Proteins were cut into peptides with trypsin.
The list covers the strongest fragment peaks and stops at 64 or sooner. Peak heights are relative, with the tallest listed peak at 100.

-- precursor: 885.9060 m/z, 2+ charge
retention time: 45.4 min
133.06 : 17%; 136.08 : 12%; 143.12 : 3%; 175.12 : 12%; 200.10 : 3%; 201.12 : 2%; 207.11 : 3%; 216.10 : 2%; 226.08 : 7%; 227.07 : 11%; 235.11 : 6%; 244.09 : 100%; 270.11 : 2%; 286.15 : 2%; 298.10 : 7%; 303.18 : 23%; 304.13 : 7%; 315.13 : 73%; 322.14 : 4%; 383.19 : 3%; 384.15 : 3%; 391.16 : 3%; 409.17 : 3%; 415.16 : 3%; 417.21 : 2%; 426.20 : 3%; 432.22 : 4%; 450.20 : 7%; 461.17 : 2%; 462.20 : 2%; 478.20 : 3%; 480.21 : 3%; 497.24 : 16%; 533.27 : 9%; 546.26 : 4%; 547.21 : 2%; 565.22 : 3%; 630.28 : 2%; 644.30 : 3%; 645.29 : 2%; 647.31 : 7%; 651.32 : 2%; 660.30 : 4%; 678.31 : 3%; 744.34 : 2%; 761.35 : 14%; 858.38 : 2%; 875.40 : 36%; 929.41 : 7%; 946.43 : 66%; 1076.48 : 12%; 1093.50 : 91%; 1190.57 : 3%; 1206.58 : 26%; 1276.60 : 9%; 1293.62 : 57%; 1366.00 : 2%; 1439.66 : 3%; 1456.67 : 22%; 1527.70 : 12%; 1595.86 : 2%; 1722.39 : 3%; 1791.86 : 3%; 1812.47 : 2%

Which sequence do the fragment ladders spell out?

The precursor m/z of 885.9060 at charge 2+ translates to a neutral mass of 1769.797 Da.

y series (read from the C-terminus; start 19.018, water plus a proton):
y1 175.12: +156.10 = R
y2 303.18: +128.06 = Q
y3 432.22: +129.04 = E
y4 533.27: +101.05 = T
y5 647.31: +114.04 = N
y6 761.35: +114.04 = N
y7 875.40: +114.05 = N
y8 946.43: +71.03 = A
y9 1093.50: +147.07 = F
y10 1206.58: +113.08 = L/I
y11 1293.62: +87.04 = S
y12 1456.67: +163.05 = Y
y13 1527.70: +71.03 = A
MH+ minus the last y ion: 243.10 = perhaps D + K, or D + Q, or E + N, or G + W (order unknown)

The b ions, taken from the N-terminus, build up from a proton (1.007):
b2 244.09: +243.08 = perhaps D + Q, or E + N, or G + W (order unknown)
b3 315.13: +71.04 = A
b4 478.20: +163.07 = Y
b5 565.22: +87.02 = S
b6 678.31: +113.09 = L/I

From these steps alone: [243.08 Da]AYSLFANNNTEQR. L stands for leucine or isoleucine, which have the same mass.

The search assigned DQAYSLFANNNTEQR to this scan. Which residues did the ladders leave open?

243.08 Da is DQ, whose residues add up to 243.086.
Its calculated mass is 1769.797 Da, and the precursor gives 1769.797.

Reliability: 99%
Interpreted peaks: b2 at 244.09 | y9 at 1093.50 | b3 at 315.13 | y8 at 946.43 | y11 at 1293.62 | y7 at 875.40 | y10 at 1206.58 | y2 at 303.18 | y12 at 1456.67 | y6 at 761.35 | y1 at 175.12 | imm(Y) at 136.08 | y13 at 1527.70 | y9-NH3 at 1076.48 | b2-NH3 at 227.07 | y4 at 533.27 | y11-NH3 at 1276.60 | y5 at 647.31 | b2-H2O at 226.08 | internal-AYS-H2O at 304.13 | b3-NH3 at 298.10 | a4 at 450.20 | y8-NH3 at 929.41 | internal-AY at 235.11 | y3 at 432.22 | internal-AYS at 322.14 | b6-H2O at 660.30 | b5 at 565.22 | y12-NH3 at 1439.66 | b6 at 678.31 | internal-QA at 200.10 | b4 at 478.20 | internal-AY-CO at 207.11 | y7-NH3 at 858.38 | a2 at 216.10 | internal-SL at 201.12 | y5-NH3 at 630.28 | b5-H2O at 547.21 | y2-NH3 at 286.15 | b4-NH3 at 461.17